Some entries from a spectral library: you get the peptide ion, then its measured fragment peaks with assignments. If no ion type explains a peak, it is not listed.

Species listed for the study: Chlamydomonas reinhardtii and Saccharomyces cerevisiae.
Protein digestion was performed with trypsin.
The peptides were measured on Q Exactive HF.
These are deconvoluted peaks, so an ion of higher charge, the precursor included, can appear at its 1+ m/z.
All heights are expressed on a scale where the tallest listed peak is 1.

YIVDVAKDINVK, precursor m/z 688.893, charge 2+
Masse 129.102, Int. 0.521 [y1-H2O]
Masse 130.087, Int. 0.143 [y1-NH3]
Masse 136.076, Int. 0.582 [imm Y]
Masse 147.113, Int. 0.272 [y1]
Masse 200.141, Int. 0.079 [internal AK]
Masse 228.136, Int. 0.067 [internal IN]
Masse 246.182, Int. 0.065 [y2]
Masse 249.160, Int. 1.000 [a2]
Masse 277.155, Int. 0.552 [b2]
Masse 360.226, Int. 0.075 [y3]
Masse 473.306, Int. 0.119 [y4]
Masse 491.256, Int. 0.164 [b4]
Masse 501.289, Int. 0.086 [y9^2]
Masse 588.341, Int. 0.127 [y5]
Masse 716.431, Int. 0.127 [y6]
Masse 787.471, Int. 0.321 [y7]
Masse 886.541, Int. 0.118 [y8]
Masse 1001.568, Int. 0.276 [y9]
Masse 1100.632, Int. 0.673 [y10]
Est. probability: 99%

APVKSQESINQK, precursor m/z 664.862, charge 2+
Masse 129.102, Int. 0.858 [y1-H2O]
Masse 130.086, Int. 0.098 [y1-NH3]
Masse 141.102, Int. 0.374 [a2]
Masse 147.113, Int. 0.229 [y1]
Masse 169.097, Int. 0.747 [b2]
Masse 169.133, Int. 0.143 [internal PV-CO]
Masse 197.128, Int. 0.131 [internal PV]
Masse 228.172, Int. 0.096 [internal VK]
Masse 243.109, Int. 0.071 [internal NQ]
Masse 250.152, Int. 0.092 [b3-H2O]
Masse 257.161, Int. 0.074 [y2-H2O]
Masse 258.144, Int. 0.209 [y2-NH3]
Masse 268.166, Int. 0.273 [b3]
Masse 275.171, Int. 0.127 [y2]
Masse 325.224, Int. 0.145 [internal PVK]
Masse 372.187, Int. 0.133 [y3-NH3]
Masse 389.215, Int. 0.352 [y3]
Masse 396.260, Int. 0.141 [b4]
Masse 502.300, Int. 0.074 [y4]
Masse 589.332, Int. 0.211 [y5]
Masse 718.372, Int. 0.143 [y6]
Masse 827.428, Int. 0.101 [b8]
Masse 829.408, Int. 0.077 [y7-NH3]
Masse 846.431, Int. 0.090 [y7]
Masse 916.443, Int. 0.092 [y8-NH3]
Masse 933.462, Int. 1.000 [y8]
Masse 940.509, Int. 0.103 [b9]
Masse 1044.531, Int. 0.078 [y9-NH3]
Masse 1054.548, Int. 0.117 [b10]
Masse 1061.557, Int. 0.737 [y9]
Masse 1160.631, Int. 0.237 [y10]
Masse 1257.677, Int. 0.380 [y11]
Masse 1328.721, Int. 0.913 [precursor]
Est. probability: 99%